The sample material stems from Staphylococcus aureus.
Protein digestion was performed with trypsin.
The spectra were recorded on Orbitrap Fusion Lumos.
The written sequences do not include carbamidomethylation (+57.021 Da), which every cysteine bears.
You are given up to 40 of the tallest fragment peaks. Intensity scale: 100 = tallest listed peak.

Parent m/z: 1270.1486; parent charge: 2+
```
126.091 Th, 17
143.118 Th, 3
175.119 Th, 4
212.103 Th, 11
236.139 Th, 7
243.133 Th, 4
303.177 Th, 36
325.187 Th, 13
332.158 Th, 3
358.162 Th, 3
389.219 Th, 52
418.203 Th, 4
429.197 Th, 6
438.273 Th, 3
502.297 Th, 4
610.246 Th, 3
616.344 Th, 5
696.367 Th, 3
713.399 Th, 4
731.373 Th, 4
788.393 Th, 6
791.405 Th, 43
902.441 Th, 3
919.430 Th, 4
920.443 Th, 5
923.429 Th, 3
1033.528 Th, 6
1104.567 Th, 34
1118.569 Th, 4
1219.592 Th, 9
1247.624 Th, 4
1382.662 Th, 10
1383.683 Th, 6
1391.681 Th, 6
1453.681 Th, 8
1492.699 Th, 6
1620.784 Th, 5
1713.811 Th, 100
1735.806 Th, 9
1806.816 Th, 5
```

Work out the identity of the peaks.
175.119 → y1
303.177 → y2
418.203 → y3
791.405 → y6
920.443 → y7
1033.528 → y8
1104.567 → y9
1219.592 → y10
1382.662 → y11
1453.681 → y12
1713.811 → y14
389.219 → b3
502.297 → b4
713.399 → b6
902.441 → y7-H2O
696.367 → b6-NH3
212.103 → int PN
243.133 → int LE
325.187 → int LPN
332.158 → int PYA
429.197 → int DALE
438.273 → int LPNL
610.246 → int PYAYD

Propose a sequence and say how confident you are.
- [Acetyl]-AFKLPNLPYAYDALEPYIDQR (very likely, 85%)
- AFK[Acetyl]LPNLPYAYDALEPYIDQR (long shot, 10%)

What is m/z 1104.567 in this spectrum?
m/z: 1104.567 | Ion: y9 | Description: the last 9 residues (ALEPYIDQR), charge 1+

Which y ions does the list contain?
y1, y2, y3, y6, y7, y8, y9, y10, y11, y12 and y14.

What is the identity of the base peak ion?
m/z 1713.811 represents y14, namely the last 14 residues (PYAYDALEPYIDQR), charge 1+.